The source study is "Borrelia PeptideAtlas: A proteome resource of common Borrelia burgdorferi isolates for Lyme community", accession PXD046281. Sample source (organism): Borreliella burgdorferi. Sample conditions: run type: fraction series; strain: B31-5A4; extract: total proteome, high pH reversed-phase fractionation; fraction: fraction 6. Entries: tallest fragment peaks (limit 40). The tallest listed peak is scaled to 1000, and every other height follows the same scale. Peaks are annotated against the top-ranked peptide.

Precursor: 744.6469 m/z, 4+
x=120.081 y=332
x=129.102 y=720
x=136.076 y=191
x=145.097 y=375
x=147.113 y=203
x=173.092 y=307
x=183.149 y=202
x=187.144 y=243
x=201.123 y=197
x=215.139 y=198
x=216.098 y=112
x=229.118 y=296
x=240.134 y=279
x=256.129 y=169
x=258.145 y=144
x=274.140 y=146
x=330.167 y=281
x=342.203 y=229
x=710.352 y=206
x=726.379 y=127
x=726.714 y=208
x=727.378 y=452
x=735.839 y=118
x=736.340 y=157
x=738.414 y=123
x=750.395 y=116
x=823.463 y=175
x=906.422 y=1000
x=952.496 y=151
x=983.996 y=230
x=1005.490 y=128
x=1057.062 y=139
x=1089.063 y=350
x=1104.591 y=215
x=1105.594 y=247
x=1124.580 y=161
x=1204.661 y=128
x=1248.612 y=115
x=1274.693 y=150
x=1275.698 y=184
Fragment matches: no assignments
Candidate: no confident match
Measured neutral mass: 2974.558 Da